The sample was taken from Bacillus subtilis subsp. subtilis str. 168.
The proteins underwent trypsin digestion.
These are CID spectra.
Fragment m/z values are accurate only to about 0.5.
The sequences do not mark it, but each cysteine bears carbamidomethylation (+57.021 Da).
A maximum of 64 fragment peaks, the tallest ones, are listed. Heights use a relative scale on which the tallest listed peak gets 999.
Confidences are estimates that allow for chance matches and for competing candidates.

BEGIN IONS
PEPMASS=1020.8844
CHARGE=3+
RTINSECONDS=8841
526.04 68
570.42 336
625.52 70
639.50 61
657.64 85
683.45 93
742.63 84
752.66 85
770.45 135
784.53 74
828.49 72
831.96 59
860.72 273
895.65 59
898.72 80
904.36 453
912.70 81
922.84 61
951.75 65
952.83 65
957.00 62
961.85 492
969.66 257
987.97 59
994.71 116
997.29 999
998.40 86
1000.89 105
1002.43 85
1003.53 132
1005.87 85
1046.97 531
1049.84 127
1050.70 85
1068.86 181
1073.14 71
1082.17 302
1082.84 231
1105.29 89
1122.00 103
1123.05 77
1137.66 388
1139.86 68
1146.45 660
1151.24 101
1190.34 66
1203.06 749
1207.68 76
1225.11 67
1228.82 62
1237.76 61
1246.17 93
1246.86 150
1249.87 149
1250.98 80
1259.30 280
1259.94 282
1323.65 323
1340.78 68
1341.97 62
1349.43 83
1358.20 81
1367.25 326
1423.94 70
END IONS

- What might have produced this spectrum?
  SGALSQLLQAVADSGSNVLSIHQTIPLQGR
Est. probability: 0.99
Other candidates: n/a

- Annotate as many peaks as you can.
  y_19²⁺	997.29
y_23²⁺	1203.06
y_22²⁺	1146.45
y_20²⁺	1046.97
y_18²⁺	961.85
y_17²⁺	904.36
y_5	570.42
y_25²⁺	1323.65
y_21²⁺	1082.17
y_24²⁺	1259.30
y_16²⁺	860.72
b_10	969.66
b_11	1068.86
y_11	1249.87
b_8	770.45
y_9	1049.84
b_25²⁺	1246.17
y_6	683.45
b_8-H2O	752.66
b_7	657.64
a_8	742.63
y_8	912.70
b_9	898.72
y_11 M+1	1250.98
y_7	784.53
y_11²⁺	625.52
b_12	1139.86
b_10-H2O	951.75
b_7-H2O	639.50
y_15²⁺	831.96

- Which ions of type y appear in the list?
  y5, y6, y7, y8, y9, y11, y15, y16, y17, y18, y19, y20, y21, y22, y23, y24 and y25.

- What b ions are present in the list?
  b7, b8, b9, b10, b11, b12 and b25.

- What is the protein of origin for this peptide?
  UPF0735 ACT domain-containing protein YszB (yszB, P21204), residues 79 to 108.